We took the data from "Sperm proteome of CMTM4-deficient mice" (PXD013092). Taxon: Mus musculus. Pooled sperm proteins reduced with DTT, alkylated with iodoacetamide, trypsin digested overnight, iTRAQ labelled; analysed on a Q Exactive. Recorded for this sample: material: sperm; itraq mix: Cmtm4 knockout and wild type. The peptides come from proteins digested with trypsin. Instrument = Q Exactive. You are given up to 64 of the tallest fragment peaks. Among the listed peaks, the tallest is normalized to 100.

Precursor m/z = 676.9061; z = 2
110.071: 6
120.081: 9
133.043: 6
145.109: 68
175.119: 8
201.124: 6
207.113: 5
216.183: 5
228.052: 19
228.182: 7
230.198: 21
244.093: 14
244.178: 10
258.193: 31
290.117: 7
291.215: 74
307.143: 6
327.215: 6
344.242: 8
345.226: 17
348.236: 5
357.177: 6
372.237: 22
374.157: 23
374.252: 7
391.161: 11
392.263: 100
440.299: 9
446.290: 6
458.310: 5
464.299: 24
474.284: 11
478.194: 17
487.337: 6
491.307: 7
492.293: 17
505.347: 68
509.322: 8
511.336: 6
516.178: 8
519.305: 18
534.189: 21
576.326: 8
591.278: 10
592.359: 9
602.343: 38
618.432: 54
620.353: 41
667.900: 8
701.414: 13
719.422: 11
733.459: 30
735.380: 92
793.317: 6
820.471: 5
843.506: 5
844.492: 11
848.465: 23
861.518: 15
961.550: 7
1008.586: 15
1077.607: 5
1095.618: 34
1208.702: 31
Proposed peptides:
- (+144.10)-LSFQDILTK(+144.10) - confident, 99%
Elemental formula: C57[13C]6H105N13[15N]2O17
Monoisotopic mass: 1351.7955 Da
Precursor error: +1.6 ppm
Intensity explained: 74%
From protein: Membrane-spanning 4-domains, subfamily A, member 14 (Ms4a14, A0A087WSD2)
Stretches of unproven order: none
Fragment annotation:
y1 291.22
y2 392.26
y3 505.35
y4 618.43
y5 733.46
y6 861.52
y7 1008.59
y8 1095.62
b1 258.19
b2 345.23
b3 492.29
b4 620.35
b5 735.38
b6 848.47
b7 961.55
y2-H2O 374.25
y3-H2O 487.34
y6-H2O 843.51
y6-NH3 844.49
y8-H2O 1077.61
b2-H2O 327.22
b3-H2O 474.28
b4-H2O 602.34
a1 230.20
a3 464.30
a4 592.36
a6 820.47
precursor-H2O(2+) 667.90
int QD 244.09
int QDI 357.18
int FQD 391.16
int SFQD 478.19
immonium F 120.08
whole tag 145.11